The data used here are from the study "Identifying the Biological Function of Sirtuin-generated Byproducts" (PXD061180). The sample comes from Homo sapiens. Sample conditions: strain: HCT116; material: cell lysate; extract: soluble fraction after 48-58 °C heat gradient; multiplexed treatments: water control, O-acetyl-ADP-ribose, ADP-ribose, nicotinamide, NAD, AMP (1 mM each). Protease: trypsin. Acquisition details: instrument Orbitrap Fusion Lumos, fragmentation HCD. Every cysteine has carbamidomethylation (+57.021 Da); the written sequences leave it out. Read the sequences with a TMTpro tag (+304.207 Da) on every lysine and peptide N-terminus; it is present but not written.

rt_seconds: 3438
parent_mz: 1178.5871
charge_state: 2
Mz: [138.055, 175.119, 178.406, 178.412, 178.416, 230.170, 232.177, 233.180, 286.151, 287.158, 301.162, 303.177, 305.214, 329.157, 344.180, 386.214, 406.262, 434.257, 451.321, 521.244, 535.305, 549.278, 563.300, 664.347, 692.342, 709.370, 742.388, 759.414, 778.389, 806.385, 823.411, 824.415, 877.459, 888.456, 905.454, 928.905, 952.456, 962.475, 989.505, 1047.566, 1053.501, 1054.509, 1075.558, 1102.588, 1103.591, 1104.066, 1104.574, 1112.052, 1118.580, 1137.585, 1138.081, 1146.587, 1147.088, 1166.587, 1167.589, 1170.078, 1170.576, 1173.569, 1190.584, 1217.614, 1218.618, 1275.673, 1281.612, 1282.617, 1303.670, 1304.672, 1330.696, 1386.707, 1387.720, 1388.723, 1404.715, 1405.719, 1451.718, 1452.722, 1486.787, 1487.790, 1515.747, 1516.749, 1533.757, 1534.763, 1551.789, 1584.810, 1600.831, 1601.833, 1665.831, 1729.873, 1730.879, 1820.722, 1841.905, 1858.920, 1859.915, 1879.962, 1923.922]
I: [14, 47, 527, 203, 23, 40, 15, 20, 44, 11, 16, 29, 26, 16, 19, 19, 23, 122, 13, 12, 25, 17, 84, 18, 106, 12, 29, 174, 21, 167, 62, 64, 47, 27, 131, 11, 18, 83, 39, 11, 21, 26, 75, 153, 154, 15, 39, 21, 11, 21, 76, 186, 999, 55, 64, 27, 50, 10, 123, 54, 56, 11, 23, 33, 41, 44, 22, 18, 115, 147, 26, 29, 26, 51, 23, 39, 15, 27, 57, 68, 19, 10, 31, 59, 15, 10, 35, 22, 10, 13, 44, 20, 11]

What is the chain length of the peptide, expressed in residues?
17 amino acid residues.

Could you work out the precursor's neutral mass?
Evaluating 2 × (m/z − 1.00728) gives 2355.160 Da.

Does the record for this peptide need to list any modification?
Yes, list oxidation on M15.

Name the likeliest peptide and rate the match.
EEENVGIDITEPLYM(ox)QR
Estimated confidence: 99%
Alternatives: none found

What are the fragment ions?
mz,ion
175.119,y1+
286.151,y2-NH3+
303.177,y2+
305.214,tag ion
344.180,int ITE
386.214,y3-CH4SO+
406.262,a1+
434.257,b1+
521.244,int PLYM(ox)
535.305,a2+
549.278,y4-CH4SO+
563.300,b2+
664.347,a3+
692.342,b3+
759.414,y6-CH4SO+
778.389,a4+
806.385,b4+
823.411,y6+
824.415,y6+ 13C
877.459,a5+
888.456,y7-CH4SO+
905.454,b5+
952.456,y7+
962.475,b6+
989.505,y8-CH4SO+
1047.566,a7+
1053.501,y8+
1054.509,y8+ 13C
1075.558,b7+
1102.588,y9-CH4SO+
1103.591,y9-CH4SO+ 13C
1146.587,precursor-CH4SO++
1166.587,y9+
1167.589,y9+ 13C
1170.078,precursor-NH3++
1170.576,precursor-NH3++ 13C
1173.569,b8-NH3+
1190.584,b8+
1217.614,y10-CH4SO+
1218.618,y10-CH4SO+ 13C
1275.673,a9+
1281.612,y10+
1282.617,y10+ 13C
1303.670,b9+
1304.672,b9+ 13C
1330.696,y11-CH4SO+
1386.707,b10-H2O+
1387.720,y12-CH4SO+
1388.723,y12-CH4SO+ 13C
1404.715,b10+
1405.719,b10+ 13C
1451.718,y12+
1486.787,y13-CH4SO+
1487.790,y13-CH4SO+ 13C
1515.747,b11-H2O+
1533.757,b11+
1534.763,b11+ 13C
1600.831,y14-CH4SO+
1601.833,y14-CH4SO+ 13C
1729.873,y15-CH4SO+
1858.920,y16-CH4SO+